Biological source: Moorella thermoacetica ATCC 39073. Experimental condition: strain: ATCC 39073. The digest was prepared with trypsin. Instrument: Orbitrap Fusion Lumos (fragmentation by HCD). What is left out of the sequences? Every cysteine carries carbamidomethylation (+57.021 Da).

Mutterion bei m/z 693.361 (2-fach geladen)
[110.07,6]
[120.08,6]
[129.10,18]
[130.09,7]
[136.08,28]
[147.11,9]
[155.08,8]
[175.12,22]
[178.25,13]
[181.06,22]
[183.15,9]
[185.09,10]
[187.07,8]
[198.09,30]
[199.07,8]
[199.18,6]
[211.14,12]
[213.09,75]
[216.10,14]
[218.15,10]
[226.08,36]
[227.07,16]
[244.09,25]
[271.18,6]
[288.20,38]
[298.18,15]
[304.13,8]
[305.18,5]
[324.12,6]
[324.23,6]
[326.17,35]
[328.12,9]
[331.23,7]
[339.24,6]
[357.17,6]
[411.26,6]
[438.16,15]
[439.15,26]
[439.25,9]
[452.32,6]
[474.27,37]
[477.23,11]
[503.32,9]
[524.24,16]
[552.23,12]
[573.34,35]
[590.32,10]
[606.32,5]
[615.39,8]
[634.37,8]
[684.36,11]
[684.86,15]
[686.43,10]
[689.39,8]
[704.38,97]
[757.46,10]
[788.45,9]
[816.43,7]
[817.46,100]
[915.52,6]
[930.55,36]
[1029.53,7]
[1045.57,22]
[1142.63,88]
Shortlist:
1. QDPDIIMVGEIR: 0.99
Modified residues: none
Formula: C59H100N16O20S
Bonds covered: 9 of 11
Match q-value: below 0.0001
Precursor neutral mass: 1384.707 Da
Peaks accounted for: 175.12 = y1, 288.20 = y2, 474.27 = y4, 573.34 = y5, 704.38 = y6, 817.46 = y7, 930.55 = y8, 1045.57 = y9, 1142.63 = y10, 244.09 = b2, 271.18 = y2-17, 226.08 = b2-18, 227.07 = b2-17, 324.12 = b3-17, 438.16 = b4-18, 439.15 = b4-17, 552.23 = b5-17, 216.10 = a2, 684.36 = parent-18^2, 185.09 = int. DP-28, 213.09 = int. DP, 326.17 = int. PDI, 328.12 = int. DPD, 439.25 = int. PDII, 684.86 = parent-18^2 13C
Looks chimeric with: GELGLQVVIGDGTK, charge 2, m/z 693.39; its peaks: 147.11 = y1, 187.07 = b2, 305.18 = y3, 477.23 = y5, 590.32 = y6, 788.45 = y8